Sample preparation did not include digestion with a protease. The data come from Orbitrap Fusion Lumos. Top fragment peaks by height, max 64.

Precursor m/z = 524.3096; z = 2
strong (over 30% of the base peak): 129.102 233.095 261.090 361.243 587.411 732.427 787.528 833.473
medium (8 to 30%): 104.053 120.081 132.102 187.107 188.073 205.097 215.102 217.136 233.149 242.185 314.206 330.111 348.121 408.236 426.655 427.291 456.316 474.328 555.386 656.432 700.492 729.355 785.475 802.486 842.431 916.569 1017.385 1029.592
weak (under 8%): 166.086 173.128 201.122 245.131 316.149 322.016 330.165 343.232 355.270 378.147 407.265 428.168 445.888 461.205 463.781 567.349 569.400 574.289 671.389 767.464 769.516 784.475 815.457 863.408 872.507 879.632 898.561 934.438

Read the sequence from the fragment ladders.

In neutral form, the 2+ precursor at m/z 524.3096 has a mass of 1046.605 Da.

y series, read from the C-terminus, beginning at water plus a proton (19.018):
y1 132.102: +113.084 = L/I
y2 233.149: +101.047 = T
y3 361.243: +128.094 = K
y4 474.328: +113.085 = L/I
y5 587.411: +113.083 = L/I
y6 700.492: +113.081 = L/I
y7 787.528: +87.036 = S
y8 916.569: +129.041 = E
MH+ exceeds the last y ion by 131.04, corresponding to M

We read the b series from the N-terminus, starting from a proton (1.007):
b2 261.090: +260.083 = a gap consistent with E + M
b3 348.121: +87.031 = S
b4 461.205: +113.084 = L/I
b5 574.289: +113.084 = L/I

Sequence matched: MESLLLKTL (theoretical mass 1046.605 Da). The ladders do not distinguish L from I.

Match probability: 0.99
Assigned peaks: 132.102: y1, 233.149: y2, 361.243: y3, 474.328: y4, 587.411: y5, 700.492: y6, 787.528: y7, 916.569: y8, 261.090: b2, 348.121: b3, 461.205: b4, 574.289: b5, 408.236: b7++, 343.232: y3-H2O, 456.316: y4-H2O, 569.400: y5-H2O, 769.516: y7-H2O, 898.561: y8-H2O, 330.111: b3-H2O, 233.095: a2, 173.128: internal-SL-CO, 201.122: internal-SL, 242.185: internal-LK, 314.206: internal-SLL, 330.165: internal-ESL, 355.270: internal-LLK, 427.291: internal-SLLL, 104.053: imm. M